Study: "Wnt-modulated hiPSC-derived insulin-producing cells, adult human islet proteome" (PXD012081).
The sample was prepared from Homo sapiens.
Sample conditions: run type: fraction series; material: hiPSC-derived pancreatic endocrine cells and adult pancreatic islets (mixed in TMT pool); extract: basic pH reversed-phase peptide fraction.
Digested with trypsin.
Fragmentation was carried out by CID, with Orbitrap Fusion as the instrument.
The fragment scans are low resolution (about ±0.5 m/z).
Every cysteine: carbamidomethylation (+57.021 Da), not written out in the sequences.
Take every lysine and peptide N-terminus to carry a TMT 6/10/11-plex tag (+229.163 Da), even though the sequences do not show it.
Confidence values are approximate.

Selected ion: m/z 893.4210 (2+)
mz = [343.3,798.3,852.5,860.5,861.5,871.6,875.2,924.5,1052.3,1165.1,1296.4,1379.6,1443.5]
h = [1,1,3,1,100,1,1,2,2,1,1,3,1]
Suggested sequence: LM[Oxidation]MLQSCSGPTCR - 70%; or LMM[Oxidation]LQSCSGPTCR - 20%
Positional isomers that this scan does not fully resolve.
From protein: N-acetylglucosamine-6-sulfatase (GNS, P15586); Position in protein: 507-519; Taxon: Homo sapiens; Precursor neutral mass: 1784.827 Da
Fragment ions (best match): 1052.3 is y9; 343.3 is b1